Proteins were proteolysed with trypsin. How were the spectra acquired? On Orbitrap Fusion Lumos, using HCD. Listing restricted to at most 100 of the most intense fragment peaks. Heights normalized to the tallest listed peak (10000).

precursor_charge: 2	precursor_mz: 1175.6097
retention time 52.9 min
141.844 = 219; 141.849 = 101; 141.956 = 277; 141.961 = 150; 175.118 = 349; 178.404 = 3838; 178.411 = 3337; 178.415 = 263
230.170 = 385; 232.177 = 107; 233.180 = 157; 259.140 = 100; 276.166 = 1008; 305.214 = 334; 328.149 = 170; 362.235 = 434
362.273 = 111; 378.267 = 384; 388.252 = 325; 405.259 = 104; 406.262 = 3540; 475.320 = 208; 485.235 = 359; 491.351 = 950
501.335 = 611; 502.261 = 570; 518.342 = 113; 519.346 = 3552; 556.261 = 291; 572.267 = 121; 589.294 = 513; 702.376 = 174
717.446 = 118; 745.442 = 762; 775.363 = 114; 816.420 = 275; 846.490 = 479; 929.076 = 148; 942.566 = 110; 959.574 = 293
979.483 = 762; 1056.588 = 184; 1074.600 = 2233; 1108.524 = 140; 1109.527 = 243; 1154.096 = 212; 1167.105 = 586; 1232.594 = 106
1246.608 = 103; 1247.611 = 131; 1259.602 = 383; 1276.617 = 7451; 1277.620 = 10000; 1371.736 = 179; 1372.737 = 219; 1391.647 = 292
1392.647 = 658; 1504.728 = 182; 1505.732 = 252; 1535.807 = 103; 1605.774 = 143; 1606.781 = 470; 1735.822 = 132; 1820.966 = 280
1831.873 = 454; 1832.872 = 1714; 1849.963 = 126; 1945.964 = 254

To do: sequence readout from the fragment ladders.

Neutral precursor mass: 2349.205 Da, from m/z 1175.6097 at charge 2+.

y series, C-terminal end first, starting from the mass of water plus a proton (19.018):
y1 175.118: +156.100 = R
y2 276.166: +101.048 = T
y4 502.261: +226.095 = a gap that could be E + P
y5 589.294: +87.033 = S
y6 702.376: +113.082 = L/I
y7 816.420: +114.044 = N
y8 979.483: +163.063 = Y
y9 1108.524: +129.041 = E
y11 1276.617: +168.093 = a gap that could be A + P
y12 1391.647: +115.030 = D
y13 1504.728: +113.081 = L/I
y14 1605.774: +101.046 = T
y16 1831.873: +226.099 = a gap that could be E + P
The gap from the last y ion to the whole peptide (MH+) is 518.34, which corresponds to a gap that could be L/I + T, after taking off the terminal +304.21

b ions: N-terminus first, starting mass one proton (1.007):
b1 406.262: +405.255 = T with the terminal +304.21
b2 519.346: +113.084 = L/I
b4 745.442: +226.096 = a gap that could be E + P
b5 846.490: +101.048 = T
b6 959.574: +113.084 = L/I
b7 1074.600: +115.026 = D
b 1371.736: +297.136 = a stretch of undetermined residues

These steps get as far as (tmtpro)-TL<gap 226.096>TLD<gap 168.093>EYNLS<gap 226.095>TR, leaving the gaps open. I and L are not distinguished.

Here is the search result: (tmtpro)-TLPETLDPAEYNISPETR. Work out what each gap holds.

226.096 Da is PE, whose residues add up to 226.095.
168.093 Da is PA, whose residues add up to 168.090.
226.095 Da is PE, whose residues add up to 226.095.
Total: 2349.202 Da calculated, 2349.205 Da from the precursor.

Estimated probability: 99%
Labelled peaks:
175.12,y(1)
276.17,y(2)
502.26,y(4)
589.29,y(5)
702.38,y(6)
816.42,y(7)
979.48,y(8)
1108.52,y(9)
1276.62,y(11)
1391.65,y(12)
1504.73,y(13)
1605.77,y(14)
1831.87,y(16)
406.26,b(1)
519.35,b(2)
745.44,b(4)
846.49,b(5)
959.57,b(6)
1074.60,b(7)
1371.74,b(10)
259.14,y(2)-NH3
485.24,y(4)-NH3
572.27,y(5)-NH3
501.34,b(2)-H2O
1056.59,b(7)-H2O
378.27,a(1)
491.35,a(2)
717.45,a(4)
1167.11,parent-NH3(2+)
328.15,internal PET
556.26,internal PETLD
305.21,cleaved tag
1277.62,y(11) iso1
1372.74,b(10) iso1
1505.73,y(13) iso1